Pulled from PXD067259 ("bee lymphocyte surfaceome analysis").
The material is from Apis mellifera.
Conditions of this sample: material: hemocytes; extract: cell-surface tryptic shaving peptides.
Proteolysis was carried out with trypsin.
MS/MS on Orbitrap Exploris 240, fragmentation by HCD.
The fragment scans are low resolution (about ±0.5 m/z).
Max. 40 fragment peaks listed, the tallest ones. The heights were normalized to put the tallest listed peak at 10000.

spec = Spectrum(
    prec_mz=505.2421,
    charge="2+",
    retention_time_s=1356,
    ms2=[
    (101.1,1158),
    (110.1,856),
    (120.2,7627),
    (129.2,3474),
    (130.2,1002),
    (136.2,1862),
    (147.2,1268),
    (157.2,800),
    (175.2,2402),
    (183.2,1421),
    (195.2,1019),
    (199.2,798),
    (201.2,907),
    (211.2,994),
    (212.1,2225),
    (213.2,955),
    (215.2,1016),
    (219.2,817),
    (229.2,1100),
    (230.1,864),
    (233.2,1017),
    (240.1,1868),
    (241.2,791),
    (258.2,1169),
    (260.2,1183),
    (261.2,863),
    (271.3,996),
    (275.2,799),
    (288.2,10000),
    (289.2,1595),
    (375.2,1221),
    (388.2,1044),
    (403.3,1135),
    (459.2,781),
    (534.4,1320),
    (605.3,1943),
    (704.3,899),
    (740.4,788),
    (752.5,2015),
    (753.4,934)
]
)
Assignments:
a1 101.1
F immonium 120.2
y1-H2O 157.2
y1 175.2
b2-H2O 240.1
b2 258.2
y2 288.2
b3-NH3 388.2
y3 403.3
b4-NH3 459.2
y4 534.4
y5 605.3
b6-H2O 704.3
y6 752.5
y6 M+1 753.4
Candidate: QEFAMDIR
ID confidence: very strong
Calculated mass: 1008.4699 Da
Share of listed intensity explained: 54%
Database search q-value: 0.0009
Protein: UDP-glucose:glycoprotein glucosyltransferase isoform X1 (LOC412198, A0A7M7ISX2)
Residues: 473-480
Species: Apis mellifera
Order taken from the database: Q1-E2